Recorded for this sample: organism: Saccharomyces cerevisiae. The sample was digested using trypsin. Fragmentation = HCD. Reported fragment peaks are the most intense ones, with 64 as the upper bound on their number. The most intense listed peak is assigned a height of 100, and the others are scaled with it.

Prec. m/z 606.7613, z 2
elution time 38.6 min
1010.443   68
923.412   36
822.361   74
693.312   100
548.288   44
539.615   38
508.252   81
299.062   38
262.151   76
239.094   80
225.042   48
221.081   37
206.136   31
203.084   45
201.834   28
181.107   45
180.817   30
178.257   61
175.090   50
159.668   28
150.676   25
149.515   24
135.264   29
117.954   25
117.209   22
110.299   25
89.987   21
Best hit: MASTEGTTGDSR
Est. probability: 90%
Close rivals: none found
PTMs: none; Calculated mass: 1211.5088 Da; Bond coverage: 5 of 11; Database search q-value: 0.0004; Neutral mass: 1211.508 Da
Annotated peaks:
a2 175.090
b2 203.084
y2 262.151
y7 693.312
y8 822.361
y9 923.412
y10 1010.443